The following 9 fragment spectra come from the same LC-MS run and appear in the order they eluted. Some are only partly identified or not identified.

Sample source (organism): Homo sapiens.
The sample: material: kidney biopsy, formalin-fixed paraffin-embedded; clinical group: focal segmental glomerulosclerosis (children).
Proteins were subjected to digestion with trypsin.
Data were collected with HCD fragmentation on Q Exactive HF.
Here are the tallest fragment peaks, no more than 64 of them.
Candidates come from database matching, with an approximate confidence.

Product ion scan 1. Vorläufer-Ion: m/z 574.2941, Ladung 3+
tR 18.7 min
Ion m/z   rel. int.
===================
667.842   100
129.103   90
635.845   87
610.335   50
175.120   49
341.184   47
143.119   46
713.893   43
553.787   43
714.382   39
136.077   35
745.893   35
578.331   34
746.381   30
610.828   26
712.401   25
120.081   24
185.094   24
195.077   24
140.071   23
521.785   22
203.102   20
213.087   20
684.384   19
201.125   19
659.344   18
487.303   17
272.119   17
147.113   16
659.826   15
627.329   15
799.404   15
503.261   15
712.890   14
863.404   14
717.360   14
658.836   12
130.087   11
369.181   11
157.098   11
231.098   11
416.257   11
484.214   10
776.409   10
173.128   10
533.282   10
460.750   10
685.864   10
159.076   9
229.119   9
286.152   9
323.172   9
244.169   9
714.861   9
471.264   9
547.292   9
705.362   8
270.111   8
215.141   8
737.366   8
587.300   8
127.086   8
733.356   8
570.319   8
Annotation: 175.120 -> y1 +R | 416.257 -> y3 +LQ | 487.303 -> y4 +A | 863.404 -> y7 +DNM(ox) | 503.261 -> y8²⁺ +K(me) | 553.787 -> y9²⁺ +T | 610.335 -> y10²⁺ +L | 667.842 -> y11²⁺ +D | 717.360 -> y12²⁺ +V | 745.893 -> y13²⁺ +G | 231.098 -> b2 +ET | 286.152 -> y2-NH3 | 684.384 -> y6-CH4SO | 799.404 -> y7-CH4SO | 471.264 -> y8-CH4SO²⁺ | 521.785 -> y9-CH4SO²⁺ | 578.331 -> y10-CH4SO²⁺ | 635.845 -> y11-CH4SO²⁺ | 658.836 -> y11-H2O²⁺ | 713.893 -> y13-CH4SO²⁺ | 737.366 -> y13-NH3²⁺ | 213.087 -> b2-H2O | 270.111 -> b3-H2O | 369.181 -> b4-H2O | 203.102 -> a2 | 659.344 -> y11-H2O²⁺+i
Top hit: ETGVDLTK(me)DNM(ox)ALQR (90%)
Molecular formula: C70H121N21O27S
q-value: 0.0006
Precursor neutral mass: 1719.860 Da

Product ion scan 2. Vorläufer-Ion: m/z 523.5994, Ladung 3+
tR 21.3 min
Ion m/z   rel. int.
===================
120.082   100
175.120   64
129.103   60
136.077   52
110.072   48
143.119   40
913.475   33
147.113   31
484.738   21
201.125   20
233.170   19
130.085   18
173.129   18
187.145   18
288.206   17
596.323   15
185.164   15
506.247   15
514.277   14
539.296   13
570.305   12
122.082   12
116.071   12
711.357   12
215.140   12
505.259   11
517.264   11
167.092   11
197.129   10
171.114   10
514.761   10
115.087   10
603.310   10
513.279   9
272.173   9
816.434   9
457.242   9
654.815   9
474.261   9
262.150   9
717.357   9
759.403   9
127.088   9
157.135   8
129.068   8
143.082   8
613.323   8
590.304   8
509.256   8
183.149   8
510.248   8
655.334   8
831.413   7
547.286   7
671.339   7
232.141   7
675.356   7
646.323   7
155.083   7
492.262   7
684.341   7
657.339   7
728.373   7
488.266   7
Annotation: 175.120 -> y1 +R | 288.206 -> y2 +L | 759.403 -> y6 | 913.475 -> y8 +PG | 457.242 -> y8²⁺ | 654.815 -> y11²⁺ +EEH | 711.357 -> y12²⁺ +L | 517.264 -> y9-NH3²⁺ | 110.072 -> imm(H) | 120.082 -> imm(F)
Top hit: FLEEHPGGE(cam)EVLR (35%); alternatively FLEEHPGGEE(cam)VLR (35%)
Positional isomers that this scan does not fully resolve.
Precursor neutral mass: 1567.776 Da

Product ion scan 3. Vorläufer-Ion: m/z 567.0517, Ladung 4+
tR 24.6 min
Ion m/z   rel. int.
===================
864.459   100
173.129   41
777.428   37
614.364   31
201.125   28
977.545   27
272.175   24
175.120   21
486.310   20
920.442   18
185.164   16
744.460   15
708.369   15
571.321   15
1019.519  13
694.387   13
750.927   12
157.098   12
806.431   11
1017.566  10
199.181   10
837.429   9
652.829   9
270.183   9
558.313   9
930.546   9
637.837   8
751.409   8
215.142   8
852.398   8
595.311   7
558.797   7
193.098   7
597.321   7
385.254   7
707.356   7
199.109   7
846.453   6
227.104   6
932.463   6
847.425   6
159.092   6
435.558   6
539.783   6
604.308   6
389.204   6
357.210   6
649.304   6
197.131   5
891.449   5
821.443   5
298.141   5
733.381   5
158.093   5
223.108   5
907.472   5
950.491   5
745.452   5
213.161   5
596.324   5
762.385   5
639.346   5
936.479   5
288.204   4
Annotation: 175.120 -> y1 +R | 571.321 -> y5 | 708.369 -> y6 +H | 837.429 -> y7 +E | 936.479 -> y8 +V | 539.783 -> y10²⁺ +AA | 604.308 -> y11²⁺ +E | 652.829 -> y12²⁺ +P | 435.558 -> y12³⁺ | 847.425 -> b16²⁺ | 158.093 -> y1-NH3 | 595.311 -> y11-H2O²⁺ | 558.313 -> b6-H2O | 193.098 -> a2 | 159.092 -> imm(W)
Top hit: GYVKAGPWTPEAAVEHPEAVR selected as M+1 (80%)
Precursor neutral mass: 2264.178 Da (M+1 peak)

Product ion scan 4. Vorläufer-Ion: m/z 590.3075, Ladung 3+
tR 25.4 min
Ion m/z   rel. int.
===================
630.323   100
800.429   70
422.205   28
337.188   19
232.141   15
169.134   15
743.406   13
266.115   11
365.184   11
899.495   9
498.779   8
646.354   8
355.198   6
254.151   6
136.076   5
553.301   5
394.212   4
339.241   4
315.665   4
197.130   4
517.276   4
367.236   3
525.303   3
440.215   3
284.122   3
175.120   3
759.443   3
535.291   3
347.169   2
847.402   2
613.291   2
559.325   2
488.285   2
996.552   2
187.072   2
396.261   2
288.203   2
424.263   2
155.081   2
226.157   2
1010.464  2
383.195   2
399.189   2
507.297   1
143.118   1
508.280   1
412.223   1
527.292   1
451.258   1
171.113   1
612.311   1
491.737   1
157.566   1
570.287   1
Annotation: no assignments
Top hit: none found
Precursor neutral mass: 1767.901 Da

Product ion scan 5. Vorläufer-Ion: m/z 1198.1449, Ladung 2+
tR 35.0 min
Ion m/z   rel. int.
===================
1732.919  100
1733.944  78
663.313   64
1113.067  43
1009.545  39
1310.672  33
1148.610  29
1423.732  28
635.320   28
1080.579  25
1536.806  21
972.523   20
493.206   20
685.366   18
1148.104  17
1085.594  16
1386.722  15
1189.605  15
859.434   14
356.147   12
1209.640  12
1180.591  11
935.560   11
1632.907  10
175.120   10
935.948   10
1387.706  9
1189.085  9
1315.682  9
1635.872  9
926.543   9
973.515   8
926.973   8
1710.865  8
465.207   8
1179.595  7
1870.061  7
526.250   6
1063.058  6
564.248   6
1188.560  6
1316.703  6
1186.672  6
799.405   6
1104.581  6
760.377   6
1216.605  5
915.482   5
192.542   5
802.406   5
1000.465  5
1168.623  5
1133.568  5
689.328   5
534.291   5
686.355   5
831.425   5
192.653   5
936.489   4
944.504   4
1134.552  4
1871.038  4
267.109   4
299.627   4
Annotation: 175.120 -> y1 +R | 685.366 -> y5 | 799.405 -> y6 +N | 1009.545 -> y8 +PL | 1080.579 -> y9 +A | 1209.640 -> y10 +E | 1310.672 -> y11 +T | 1423.732 -> y12 +L | 1113.067 -> y19²⁺ | 1148.610 -> y20²⁺ +A | 526.250 -> b5 | 663.313 -> b6 +H | 760.377 -> b7 +P | 859.434 -> b8 +V | 972.523 -> b9 +L | 1085.594 -> b10 +L | 1315.682 -> b12 +TE | 1386.722 -> b13 +A | 1104.581 -> y19-NH3²⁺ | 534.291 -> b10-H2O²⁺ | 1168.623 -> b11-H2O | 635.320 -> a6 | 1189.605 -> precursor-NH3²⁺ | 267.109 -> int(EH) | 356.147 -> int(PEE) | 493.206 -> int(PEEH) | 689.328 -> int(PEEHPV)
Top hit: VAPEEHPVLLTEAPLNPK(succ)ANR (85%)
Molecular formula: C106H171N29O34
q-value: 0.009
Precursor neutral mass: 2394.275 Da

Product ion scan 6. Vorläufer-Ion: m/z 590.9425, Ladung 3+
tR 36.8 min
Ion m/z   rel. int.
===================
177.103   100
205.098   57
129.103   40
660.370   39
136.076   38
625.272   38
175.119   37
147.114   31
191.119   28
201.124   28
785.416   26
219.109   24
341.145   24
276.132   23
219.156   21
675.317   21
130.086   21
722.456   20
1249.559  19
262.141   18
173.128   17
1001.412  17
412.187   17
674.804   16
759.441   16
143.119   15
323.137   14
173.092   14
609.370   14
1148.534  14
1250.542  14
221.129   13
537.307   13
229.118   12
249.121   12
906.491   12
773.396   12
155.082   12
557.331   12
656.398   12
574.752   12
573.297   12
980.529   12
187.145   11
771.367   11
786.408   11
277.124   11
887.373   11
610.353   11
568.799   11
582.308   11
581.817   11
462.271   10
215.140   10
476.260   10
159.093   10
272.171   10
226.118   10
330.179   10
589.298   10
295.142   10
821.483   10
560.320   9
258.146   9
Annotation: 147.114 -> y1 +K | 262.141 -> y2 +D | 771.367 -> y6 | 1001.412 -> y8 +DD | 574.752 -> y9²⁺ +F | 625.272 -> y10²⁺ +T | 674.804 -> y11²⁺ +V | 205.098 -> b2 +GF | 129.103 -> y1-H2O | 130.086 -> y1-NH3 | 177.103 -> a2
Top hit: GFAFVTFDDH(cam)DTVDK (60%); alternatively GFAFVTFDDHD(cam)TVDK (10%)
Positional isomers that this scan does not fully resolve.
Precursor neutral mass: 1769.806 Da

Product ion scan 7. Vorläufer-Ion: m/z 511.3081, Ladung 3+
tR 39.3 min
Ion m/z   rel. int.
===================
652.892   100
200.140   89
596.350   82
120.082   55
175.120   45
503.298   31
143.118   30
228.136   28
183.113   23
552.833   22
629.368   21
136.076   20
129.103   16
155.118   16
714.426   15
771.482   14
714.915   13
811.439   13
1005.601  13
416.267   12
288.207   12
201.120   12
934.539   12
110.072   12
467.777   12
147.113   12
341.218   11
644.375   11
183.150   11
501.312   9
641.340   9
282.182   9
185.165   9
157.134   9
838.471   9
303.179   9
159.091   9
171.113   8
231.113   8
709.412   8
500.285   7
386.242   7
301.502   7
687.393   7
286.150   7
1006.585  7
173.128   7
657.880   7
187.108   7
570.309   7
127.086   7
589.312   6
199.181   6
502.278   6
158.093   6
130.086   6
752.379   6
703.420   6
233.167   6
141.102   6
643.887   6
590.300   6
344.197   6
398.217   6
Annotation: 175.120 -> y1 +R | 303.179 -> y3 +GA | 416.267 -> y4 +I | 629.368 -> y6 +NV | 771.482 -> y7 +K(me) | 386.242 -> y7²⁺ | 934.539 -> y8 +Y | 467.777 -> y8²⁺ | 1005.601 -> y9 +A | 503.298 -> y9²⁺ | 552.833 -> y10²⁺ +V | 596.350 -> y11²⁺ +S | 652.892 -> y12²⁺ +L | 228.136 -> b2 +NL | 341.218 -> b3 +L | 643.887 -> b12²⁺ | 158.093 -> y1-NH3 | 286.150 -> y3-NH3 | 644.375 -> y12-NH3²⁺ | 500.285 -> b9-H2O²⁺ | 200.140 -> a2 | 143.118 -> int(VA-CO) | 171.113 -> int(VA) | 187.108 -> int(SV) | 136.076 -> imm(Y)
Top hit: NLLSVAYK(me)NVIGAR (90%)
Molecular formula: C69H118N20O19
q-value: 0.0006
Precursor neutral mass: 1530.902 Da

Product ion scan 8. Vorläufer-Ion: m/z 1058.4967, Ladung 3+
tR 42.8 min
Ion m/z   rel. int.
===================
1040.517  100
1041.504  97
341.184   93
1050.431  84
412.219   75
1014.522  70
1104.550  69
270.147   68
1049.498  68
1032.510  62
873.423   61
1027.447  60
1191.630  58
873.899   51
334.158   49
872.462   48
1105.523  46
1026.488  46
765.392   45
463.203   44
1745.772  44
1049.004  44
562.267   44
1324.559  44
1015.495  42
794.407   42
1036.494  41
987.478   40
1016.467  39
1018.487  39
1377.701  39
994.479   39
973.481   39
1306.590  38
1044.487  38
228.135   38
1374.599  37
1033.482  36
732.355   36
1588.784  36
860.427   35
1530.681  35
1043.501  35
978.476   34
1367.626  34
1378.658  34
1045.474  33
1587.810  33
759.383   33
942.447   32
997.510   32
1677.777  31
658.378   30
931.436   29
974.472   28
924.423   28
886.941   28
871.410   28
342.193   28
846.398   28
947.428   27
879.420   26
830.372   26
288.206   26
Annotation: 658.378 -> y5 | 1032.510 -> y9 | 873.423 -> y15²⁺ | 987.478 -> y17²⁺ +ID | 1306.590 -> y23²⁺ | 334.158 -> b2 +FW | 463.203 -> b3 +E | 562.267 -> b4 +V | 1015.495 -> y9-NH3 | 1530.681 -> y13-NH3 | 978.476 -> y17-H2O²⁺
Top hit: FWEVISDEHGIDPTGTYH(cam)GDSDLQLER (25%)
Precursor neutral mass: 3172.468 Da

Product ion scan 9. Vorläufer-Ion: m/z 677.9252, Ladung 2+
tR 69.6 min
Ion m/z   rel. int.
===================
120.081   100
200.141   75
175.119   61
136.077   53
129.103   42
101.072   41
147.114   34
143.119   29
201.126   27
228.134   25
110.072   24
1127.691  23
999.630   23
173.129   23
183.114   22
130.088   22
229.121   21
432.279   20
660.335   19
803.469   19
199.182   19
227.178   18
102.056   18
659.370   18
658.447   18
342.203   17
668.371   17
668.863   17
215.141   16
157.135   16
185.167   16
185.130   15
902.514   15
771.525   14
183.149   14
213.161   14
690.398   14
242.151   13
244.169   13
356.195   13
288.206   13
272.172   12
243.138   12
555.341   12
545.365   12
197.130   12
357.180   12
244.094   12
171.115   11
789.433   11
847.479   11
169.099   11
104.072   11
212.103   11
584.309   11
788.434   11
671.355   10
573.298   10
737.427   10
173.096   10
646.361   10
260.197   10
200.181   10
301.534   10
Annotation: 147.114 -> y1 +K | 260.197 -> y2 +I | 432.279 -> y4 +TA | 545.365 -> y5 +L | 658.447 -> y6 +I | 771.525 -> y7 +L | 999.630 -> y9 +N(deam)L | 1127.691 -> y10 +Q | 228.134 -> b2 +NL | 356.195 -> b3 +Q | 584.309 -> b5 +N(deam)L | 129.103 -> y1-H2O | 130.088 -> y1-NH3 | 555.341 -> y10-H2O²⁺ | 200.141 -> a2 | 342.203 -> int(N(deam)LL) | 101.072 -> imm(Q)
Top hit: NLQN(deam)LLILTAIK (90%); alternatively NLQ(deam)NLLILTAIK (5%)
Positional isomers that this scan does not fully resolve.
Molecular formula: C62H111N15O18
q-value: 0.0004
Precursor neutral mass: 1353.836 Da